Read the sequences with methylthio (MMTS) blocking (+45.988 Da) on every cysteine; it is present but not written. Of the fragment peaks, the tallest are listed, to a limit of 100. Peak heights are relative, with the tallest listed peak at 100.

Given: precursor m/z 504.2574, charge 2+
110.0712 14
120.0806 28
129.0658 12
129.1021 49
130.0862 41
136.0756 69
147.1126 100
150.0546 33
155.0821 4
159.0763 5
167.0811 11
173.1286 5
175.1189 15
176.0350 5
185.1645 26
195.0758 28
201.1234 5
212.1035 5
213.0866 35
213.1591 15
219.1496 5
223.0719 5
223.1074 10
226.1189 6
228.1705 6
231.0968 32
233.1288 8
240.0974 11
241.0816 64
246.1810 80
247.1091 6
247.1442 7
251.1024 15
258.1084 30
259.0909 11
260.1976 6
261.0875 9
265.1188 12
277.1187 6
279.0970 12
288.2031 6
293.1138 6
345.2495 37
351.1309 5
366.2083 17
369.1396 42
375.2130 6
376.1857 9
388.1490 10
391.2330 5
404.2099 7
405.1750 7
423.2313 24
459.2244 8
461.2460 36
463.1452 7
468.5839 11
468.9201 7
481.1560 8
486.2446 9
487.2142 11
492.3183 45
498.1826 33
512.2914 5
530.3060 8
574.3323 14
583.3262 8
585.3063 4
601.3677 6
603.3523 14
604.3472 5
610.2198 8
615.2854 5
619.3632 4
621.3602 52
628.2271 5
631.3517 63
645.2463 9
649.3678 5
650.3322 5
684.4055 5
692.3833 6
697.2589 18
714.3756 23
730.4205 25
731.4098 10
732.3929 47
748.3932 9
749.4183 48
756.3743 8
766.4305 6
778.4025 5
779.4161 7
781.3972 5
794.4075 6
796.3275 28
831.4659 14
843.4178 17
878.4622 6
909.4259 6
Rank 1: EEQEFVVK 99%
Elemental formula: C45H70N10O16 | Calculated monoisotopic mass: 1006.4971 Da | Precursor error: +3.1 ppm | Backbone bonds with an ion: 7 of 7 | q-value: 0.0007 | Source protein: Asialoglycoprotein receptor 2 (Asgr2, P08290) | Location: 212-219 | Residues the ladder does not order: none
Fragment assignments: {"imm(F)": 120.0806, "y1-18": 129.1021, "y1-17": 130.0862, "y1": 147.1126, "internal FV-28": 219.1496, "y2-18": 228.1705, "a2": 231.0968, "internal EQ-18": 240.0974, "b2-18": 241.0816, "y2": 246.1810, "internal FV": 247.1442, "internal EQ": 258.1084, "b2": 259.0909, "internal EF": 277.1187, "y3": 345.2495, "y6-18(2+)": 366.2083, "b3-18": 369.1396, "y6(2+)": 375.2130, "internal EFV": 376.1857, "internal QEF": 405.1750, "y4": 492.3183, "b4-18": 498.1826, "y5-18": 603.3523, "y5": 621.3602, "b5-18": 645.2463, "y6-18": 731.4098, "y6-17": 732.3929, "y6": 749.4183, "y7": 878.4622}

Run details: Sample origin: Rattus norvegicus. The sample: strain: BXH6 recombinant inbred; material: liver; genotype: Tuft1 nonsense mutant. Proteolysis: trypsin. Spectra were recorded on Orbitrap Exploris 480 using HCD fragmentation.